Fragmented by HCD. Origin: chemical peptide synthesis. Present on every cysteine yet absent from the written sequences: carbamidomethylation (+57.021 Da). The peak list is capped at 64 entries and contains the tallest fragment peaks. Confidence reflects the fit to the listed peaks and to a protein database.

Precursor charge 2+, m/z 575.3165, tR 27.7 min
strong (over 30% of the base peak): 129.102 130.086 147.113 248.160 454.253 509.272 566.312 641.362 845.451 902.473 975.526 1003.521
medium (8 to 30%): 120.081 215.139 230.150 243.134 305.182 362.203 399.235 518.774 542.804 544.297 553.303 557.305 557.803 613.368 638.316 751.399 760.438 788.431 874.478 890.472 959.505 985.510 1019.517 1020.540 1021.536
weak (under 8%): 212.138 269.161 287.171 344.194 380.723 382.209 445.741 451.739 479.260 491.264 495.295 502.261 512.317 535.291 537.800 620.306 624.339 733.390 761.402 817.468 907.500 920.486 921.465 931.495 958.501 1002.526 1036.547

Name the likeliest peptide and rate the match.
- LERLEFGGTK | 99%

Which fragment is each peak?
y1 = 147.113, y2 = 248.160, y3 = 305.182, y4 = 362.203, y5 = 509.272, y6 = 638.316, y7 = 751.399, y8 = 907.500, y8(2+) = 454.253, y9 = 1036.547, y9(2+) = 518.774, b2 = 243.134, b3 = 399.235, b4 = 512.317, b5 = 641.362, b6 = 788.431, b7 = 845.451, b8 = 902.473, b8(2+) = 451.739, b9 = 1003.521, b9(2+) = 502.261, y1-H2O = 129.102, y1-NH3 = 130.086, y2-H2O = 230.150, y3-H2O = 287.171, y4-H2O = 344.194, y5-H2O = 491.264, y6-H2O = 620.306, y7-H2O = 733.390, y8-NH3 = 890.472, y8-NH3(2+) = 445.741, y9-NH3 = 1019.517, b3-NH3 = 382.209, b4-NH3 = 495.295, b5-NH3 = 624.339, b9-H2O = 985.510, a2 = 215.139, a5 = 613.368, a6 = 760.438, a8 = 874.478, a9 = 975.526, precursor-H2O(2+) = 566.312, Imm-F = 120.081